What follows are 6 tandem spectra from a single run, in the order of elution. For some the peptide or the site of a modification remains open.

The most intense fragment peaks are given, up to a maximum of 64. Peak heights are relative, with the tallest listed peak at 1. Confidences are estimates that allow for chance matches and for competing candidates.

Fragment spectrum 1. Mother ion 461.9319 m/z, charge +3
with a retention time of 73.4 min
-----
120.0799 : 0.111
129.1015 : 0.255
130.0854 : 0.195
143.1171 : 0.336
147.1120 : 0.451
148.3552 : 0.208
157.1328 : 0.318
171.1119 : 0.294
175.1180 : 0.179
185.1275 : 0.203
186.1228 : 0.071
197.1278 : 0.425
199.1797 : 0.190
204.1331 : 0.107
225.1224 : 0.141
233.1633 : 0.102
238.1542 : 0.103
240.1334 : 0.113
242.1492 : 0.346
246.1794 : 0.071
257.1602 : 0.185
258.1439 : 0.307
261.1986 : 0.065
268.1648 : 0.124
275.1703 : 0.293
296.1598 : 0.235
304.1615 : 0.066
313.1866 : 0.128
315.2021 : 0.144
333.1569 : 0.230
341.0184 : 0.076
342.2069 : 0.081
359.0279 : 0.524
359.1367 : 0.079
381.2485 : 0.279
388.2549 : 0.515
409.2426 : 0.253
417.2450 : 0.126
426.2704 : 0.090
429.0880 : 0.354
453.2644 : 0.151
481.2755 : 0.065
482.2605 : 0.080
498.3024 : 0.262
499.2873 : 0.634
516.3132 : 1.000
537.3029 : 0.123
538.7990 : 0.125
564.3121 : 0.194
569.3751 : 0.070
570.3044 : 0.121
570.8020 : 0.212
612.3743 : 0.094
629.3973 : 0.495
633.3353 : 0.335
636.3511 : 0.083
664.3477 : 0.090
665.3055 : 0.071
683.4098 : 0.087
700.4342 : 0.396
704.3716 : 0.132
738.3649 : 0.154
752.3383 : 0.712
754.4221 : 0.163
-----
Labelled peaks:
* 147.1120 = y_1
* 204.1331 = y_2
* 754.4221 = y_7
* 129.1015 = y_1-18
* 130.0854 = y_1-17
* 186.1228 = y_2-18
* 570.8020 = y_10-17^2
* 199.1797 = a_2
Best hit: LLQM[+15.9949]KPGPWLGK
Reliability: 0.90
Share of listed intensity explained: 12% | Backbone bonds with an ion: 3 of 11

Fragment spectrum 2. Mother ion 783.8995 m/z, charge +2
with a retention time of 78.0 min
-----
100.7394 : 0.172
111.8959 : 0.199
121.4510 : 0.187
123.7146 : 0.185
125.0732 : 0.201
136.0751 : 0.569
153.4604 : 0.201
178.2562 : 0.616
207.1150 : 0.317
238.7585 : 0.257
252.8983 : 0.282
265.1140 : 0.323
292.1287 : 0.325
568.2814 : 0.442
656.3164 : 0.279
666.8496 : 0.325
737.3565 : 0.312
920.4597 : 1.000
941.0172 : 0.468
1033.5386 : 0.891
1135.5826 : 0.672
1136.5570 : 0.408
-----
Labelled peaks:
* 920.4597 = y_7
* 1033.5386 = y_8
* 666.8496 = y_11^2
* 292.1287 = b_3
* 207.1150 = a_2
* 136.0751 = Imm-Y
Best hit: AYGELITNDKWTR
Reliability: 0.90
Share of listed intensity explained: 40% | Backbone bonds with an ion: 4 of 12

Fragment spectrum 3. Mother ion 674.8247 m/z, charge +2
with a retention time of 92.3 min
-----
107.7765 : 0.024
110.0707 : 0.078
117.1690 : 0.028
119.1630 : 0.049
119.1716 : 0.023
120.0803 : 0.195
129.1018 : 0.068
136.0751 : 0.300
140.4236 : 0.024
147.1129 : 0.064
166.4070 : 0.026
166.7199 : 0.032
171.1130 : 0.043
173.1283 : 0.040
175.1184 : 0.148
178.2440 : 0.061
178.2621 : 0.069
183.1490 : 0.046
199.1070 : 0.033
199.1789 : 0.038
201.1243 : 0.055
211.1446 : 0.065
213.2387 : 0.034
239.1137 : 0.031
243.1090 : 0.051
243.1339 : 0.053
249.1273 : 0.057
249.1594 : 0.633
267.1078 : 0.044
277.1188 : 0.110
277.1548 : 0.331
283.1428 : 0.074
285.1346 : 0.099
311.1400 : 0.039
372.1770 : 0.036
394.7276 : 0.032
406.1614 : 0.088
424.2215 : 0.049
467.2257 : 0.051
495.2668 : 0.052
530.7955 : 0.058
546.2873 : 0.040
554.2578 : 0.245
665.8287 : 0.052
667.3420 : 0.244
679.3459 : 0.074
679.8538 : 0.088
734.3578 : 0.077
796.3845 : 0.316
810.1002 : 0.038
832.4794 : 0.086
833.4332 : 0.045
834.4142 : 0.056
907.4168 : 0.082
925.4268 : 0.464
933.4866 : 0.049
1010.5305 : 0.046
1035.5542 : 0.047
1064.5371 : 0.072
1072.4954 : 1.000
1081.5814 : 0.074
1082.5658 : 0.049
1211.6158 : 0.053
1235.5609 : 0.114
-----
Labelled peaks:
* 175.1184 = y_1
* 467.2257 = y_3
* 554.2578 = y_4
* 667.3420 = y_5
* 796.3845 = y_6
* 925.4268 = y_7
* 1072.4954 = y_8
* 1235.5609 = y_9
* 277.1548 = b_2
* 424.2215 = b_3
* 907.4168 = y_7-18
* 249.1594 = a_2
* 173.1283 = int(LS-28)
* 201.1243 = int(LS)
* 243.1339 = int(EL)
* 277.1188 = int(FE)
* 283.1428 = int(YF-28)
* 311.1400 = int(YF)
* 372.1770 = int(EEL)
* 406.1614 = int(FEE)
* 120.0803 = Imm-F
* 136.0751 = Imm-Y
Best hit: LYFEELSYER
Reliability: 0.99
Share of listed intensity explained: 68% | Backbone bonds with an ion: 8 of 9

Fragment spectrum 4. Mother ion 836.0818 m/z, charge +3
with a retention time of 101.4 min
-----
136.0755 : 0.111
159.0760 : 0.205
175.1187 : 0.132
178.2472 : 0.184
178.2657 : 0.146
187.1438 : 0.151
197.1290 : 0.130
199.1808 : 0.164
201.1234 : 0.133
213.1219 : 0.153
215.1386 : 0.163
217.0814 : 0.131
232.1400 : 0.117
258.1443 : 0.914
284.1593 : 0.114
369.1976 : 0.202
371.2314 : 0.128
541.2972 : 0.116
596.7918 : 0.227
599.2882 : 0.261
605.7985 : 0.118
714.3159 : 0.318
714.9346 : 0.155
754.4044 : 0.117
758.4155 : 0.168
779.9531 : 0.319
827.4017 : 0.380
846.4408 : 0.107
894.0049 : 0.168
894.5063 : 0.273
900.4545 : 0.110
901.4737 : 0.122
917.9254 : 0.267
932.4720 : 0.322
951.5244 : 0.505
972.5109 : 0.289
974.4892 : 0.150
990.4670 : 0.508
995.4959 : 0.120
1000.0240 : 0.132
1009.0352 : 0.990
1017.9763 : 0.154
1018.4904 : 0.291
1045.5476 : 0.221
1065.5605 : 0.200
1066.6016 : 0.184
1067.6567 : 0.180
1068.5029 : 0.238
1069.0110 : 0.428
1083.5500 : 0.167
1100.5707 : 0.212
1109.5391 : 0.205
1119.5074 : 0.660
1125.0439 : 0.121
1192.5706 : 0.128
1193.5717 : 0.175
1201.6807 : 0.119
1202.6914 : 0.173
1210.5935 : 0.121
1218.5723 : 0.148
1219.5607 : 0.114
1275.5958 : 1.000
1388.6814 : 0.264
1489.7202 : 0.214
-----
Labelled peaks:
* 175.1187 = y_1
* 232.1400 = y_2
* 369.1976 = y_3
* 599.2882 = y_5
* 714.3159 = y_6
* 827.4017 = y_7
* 990.4670 = y_8
* 1119.5074 = y_9
* 1218.5723 = y_10
* 1275.5958 = y_11
* 1388.6814 = y_12
* 1489.7202 = y_13
* 917.9254 = y_16^2
* 1017.9763 = y_18^2
* 1068.5029 = y_19^2
* 1125.0439 = y_20^2
* 159.0760 = b_2
* 258.1443 = b_3
* 371.2314 = b_4
* 541.2972 = b_6-18
* 187.1438 = int(IT-28)
* 197.1290 = int(IT-18)
* 201.1234 = int(SI)
* 215.1386 = int(IT)
* 217.0814 = int(TD)
* 136.0755 = Imm-Y
* 1069.0110 = y_19^2 M+1
Best hit: TGVITSITDETLGVEYLDTEHGR
Reliability: 0.99
Share of listed intensity explained: 50% | Backbone bonds with an ion: 17 of 22

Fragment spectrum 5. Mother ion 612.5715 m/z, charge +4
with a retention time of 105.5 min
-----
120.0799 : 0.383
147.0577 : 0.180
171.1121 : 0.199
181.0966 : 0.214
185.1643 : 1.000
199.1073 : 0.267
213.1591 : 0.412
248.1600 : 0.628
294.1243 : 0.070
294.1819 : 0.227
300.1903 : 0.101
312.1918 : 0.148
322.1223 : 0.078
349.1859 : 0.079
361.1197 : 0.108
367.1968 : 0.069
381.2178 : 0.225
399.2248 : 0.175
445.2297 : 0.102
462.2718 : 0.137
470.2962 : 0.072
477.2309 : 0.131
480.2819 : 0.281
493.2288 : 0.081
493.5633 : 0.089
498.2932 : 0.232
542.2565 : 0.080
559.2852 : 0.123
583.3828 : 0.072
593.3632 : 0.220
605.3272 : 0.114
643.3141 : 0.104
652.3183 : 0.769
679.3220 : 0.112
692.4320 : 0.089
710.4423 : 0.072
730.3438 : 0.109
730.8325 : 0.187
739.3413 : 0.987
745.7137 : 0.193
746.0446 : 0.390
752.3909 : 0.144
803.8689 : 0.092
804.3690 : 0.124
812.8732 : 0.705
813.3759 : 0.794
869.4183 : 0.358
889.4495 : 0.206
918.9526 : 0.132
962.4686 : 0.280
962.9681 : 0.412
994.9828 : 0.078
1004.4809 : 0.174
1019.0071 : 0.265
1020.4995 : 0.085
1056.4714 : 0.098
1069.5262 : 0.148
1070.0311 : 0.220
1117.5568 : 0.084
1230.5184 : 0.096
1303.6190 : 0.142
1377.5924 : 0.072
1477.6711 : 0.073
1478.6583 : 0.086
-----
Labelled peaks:
* 248.1600 = y_2
* 477.2309 = y_4
* 605.3272 = y_5
* 752.3909 = y_6
* 889.4495 = y_7
* 445.2297 = y_7^2
* 1004.4809 = y_8
* 1117.5568 = y_9
* 559.2852 = y_9^2
* 1303.6190 = y_11
* 652.3183 = y_11^2
* 1477.6711 = y_12
* 739.3413 = y_12^2
* 493.2288 = y_12^3
* 812.8732 = y_13^2
* 542.2565 = y_13^3
* 869.4183 = y_14^2
* 918.9526 = y_15^2
* 962.4686 = y_16^2
* 1019.0071 = y_17^2
* 1069.5262 = y_18^2
* 745.7137 = y_19^3
* 213.1591 = b_2
* 710.4423 = b_7
* 643.3141 = y_11-18^2
* 730.3438 = y_12-18^2
* 730.8325 = y_12-17^2
* 803.8689 = y_13-18^2
* 804.3690 = y_13-17^2
* 593.3632 = b_6-18
* 692.4320 = b_7-18
* 185.1643 = a_2
* 171.1121 = int(PT-28)
* 181.0966 = int(PT-18)
* 199.1073 = int(PT)
* 294.1243 = int(FC[+71.0371]-28)
* 294.1819 = int(LPT-18)
* 300.1903 = int(LSV)
* 312.1918 = int(LPT)
* 322.1223 = int(FC[+71.0371])
* 361.1197 = int(C[+71.0371]GE)
* 399.2248 = int(PTLS)
* 498.2932 = int(PTLSV)
* 120.0799 = Imm-F
* 493.5633 = y_12^3 M+1
* 746.0446 = y_19^3 M+1
* 813.3759 = y_13^2 M+1
* 962.9681 = y_16^2 M+1
* 1070.0311 = y_18^2 M+1
Best hit: VLPTLSVLFC[+71.0371]GEIDHFKNDTK
Reliability: 0.90

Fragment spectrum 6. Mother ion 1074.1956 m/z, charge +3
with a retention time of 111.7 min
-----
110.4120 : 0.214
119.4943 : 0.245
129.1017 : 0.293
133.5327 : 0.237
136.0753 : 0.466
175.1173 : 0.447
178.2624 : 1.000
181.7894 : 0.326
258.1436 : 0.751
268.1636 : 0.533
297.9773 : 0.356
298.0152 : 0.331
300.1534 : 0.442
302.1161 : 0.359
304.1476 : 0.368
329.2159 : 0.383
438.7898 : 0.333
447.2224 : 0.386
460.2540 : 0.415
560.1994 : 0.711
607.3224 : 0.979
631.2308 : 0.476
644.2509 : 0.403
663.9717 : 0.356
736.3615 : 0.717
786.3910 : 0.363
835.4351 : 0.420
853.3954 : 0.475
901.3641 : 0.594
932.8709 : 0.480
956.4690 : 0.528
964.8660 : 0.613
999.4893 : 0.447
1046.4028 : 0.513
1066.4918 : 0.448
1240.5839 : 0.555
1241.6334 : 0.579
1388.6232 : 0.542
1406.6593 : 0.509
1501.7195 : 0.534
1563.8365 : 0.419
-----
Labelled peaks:
* 175.1173 = y_1
* 460.2540 = y_4
* 607.3224 = y_5
* 736.3615 = y_6
* 835.4351 = y_7
* 1240.5839 = y_10
* 268.1636 = int(PVA)
* 300.1534 = int(LDA)
* 447.2224 = int(FLDA)
* 136.0753 = Imm-Y
Best hit: YFLDALPVALLGM[+15.9949]NADLM[+15.9949]NQYVEFVADR
Reliability: 0.60

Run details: Sample conditions: organism: Saccharomyces cerevisiae. The proteins had been digested by trypsin. The method of fragmentation was HCD.